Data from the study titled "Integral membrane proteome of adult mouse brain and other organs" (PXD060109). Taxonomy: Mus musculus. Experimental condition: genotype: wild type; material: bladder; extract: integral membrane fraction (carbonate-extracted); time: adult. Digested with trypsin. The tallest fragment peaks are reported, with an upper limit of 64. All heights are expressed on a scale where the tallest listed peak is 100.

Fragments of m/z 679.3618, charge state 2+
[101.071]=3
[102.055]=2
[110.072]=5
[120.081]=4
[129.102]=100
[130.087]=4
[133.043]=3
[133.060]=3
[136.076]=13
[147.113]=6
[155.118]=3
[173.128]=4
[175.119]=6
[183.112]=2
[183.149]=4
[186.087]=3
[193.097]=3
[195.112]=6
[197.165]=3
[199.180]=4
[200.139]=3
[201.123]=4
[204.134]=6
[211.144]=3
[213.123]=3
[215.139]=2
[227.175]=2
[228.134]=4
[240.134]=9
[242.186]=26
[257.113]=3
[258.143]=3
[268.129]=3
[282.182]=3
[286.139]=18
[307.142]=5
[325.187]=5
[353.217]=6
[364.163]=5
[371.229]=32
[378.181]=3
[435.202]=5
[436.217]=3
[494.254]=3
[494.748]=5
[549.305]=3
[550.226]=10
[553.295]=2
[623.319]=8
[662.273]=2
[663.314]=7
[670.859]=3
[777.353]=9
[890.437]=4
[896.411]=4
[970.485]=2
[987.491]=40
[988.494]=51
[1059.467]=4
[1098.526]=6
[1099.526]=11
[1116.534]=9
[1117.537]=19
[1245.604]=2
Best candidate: LKEPLNLD[+57.0215]AC[+57.0215]K
Chance of being right: 0.70
Close rivals: another sequence or form (0.30)
Observed mass: 1356.709 Da
Peak identities: immonium E 102.055, y1-H2O 129.102, y1-NH3 130.087, immonium C(cam) 133.043, y1 147.113, b2 242.186, b5-H2O^2 282.182, y2 307.142, PLN internal 325.187, b3-H2O 353.217, b3 371.229, y3 378.181, y8^2 494.254, y4 550.226, y5 663.314, y6 777.353, y7 890.437, y8 987.491, y9-H2O 1098.526, y9 1116.534